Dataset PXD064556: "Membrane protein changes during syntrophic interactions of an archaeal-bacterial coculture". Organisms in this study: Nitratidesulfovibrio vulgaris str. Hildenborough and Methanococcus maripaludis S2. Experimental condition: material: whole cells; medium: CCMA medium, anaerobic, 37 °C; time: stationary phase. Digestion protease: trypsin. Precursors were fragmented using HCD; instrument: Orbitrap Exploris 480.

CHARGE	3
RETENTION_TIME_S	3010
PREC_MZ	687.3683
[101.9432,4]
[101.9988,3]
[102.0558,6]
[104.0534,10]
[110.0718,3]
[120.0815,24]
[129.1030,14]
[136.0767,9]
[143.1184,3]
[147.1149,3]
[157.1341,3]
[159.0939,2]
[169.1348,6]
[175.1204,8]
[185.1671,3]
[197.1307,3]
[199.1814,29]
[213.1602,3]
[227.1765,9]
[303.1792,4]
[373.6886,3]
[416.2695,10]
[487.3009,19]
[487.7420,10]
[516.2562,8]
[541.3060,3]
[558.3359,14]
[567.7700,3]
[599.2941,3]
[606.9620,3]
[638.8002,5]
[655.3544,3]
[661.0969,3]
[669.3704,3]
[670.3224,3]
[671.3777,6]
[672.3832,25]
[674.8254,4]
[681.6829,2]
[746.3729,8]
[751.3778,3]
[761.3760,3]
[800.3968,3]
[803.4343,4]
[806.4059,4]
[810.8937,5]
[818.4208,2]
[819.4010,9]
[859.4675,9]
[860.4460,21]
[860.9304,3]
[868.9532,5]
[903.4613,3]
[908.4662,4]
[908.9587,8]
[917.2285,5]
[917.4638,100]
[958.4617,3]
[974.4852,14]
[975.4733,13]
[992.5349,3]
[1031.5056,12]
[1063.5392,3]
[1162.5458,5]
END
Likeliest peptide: LLPVMRDFLDGMNAALQR (confident, 99%)
Calculated monoisotopic mass: 2059.0707 Da
Mass error: +6.0 ppm
Cleavages seen: 9 of 17
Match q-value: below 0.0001
Species: Nitratidesulfovibrio vulgaris
Explained peaks: y16++ 917.4638 | a2 199.1814 | y6 672.3832 | imm. F 120.0815 | y8 860.4460 | y4 487.3009 | y5 558.3359 | y9 975.4733 | imm. M 104.0534 | b2 227.1765 | y14++ 819.4010 | y16-NH3++ 908.9587 | int(PVMRDF) 746.3729 | y1 175.1204 | int(PV-CO) 169.1348 | y14-NH3++ 810.8937 | y16-H2O++ 908.4662 | y2 303.1792 | int(PV) 197.1307 | y6-NH3 655.3544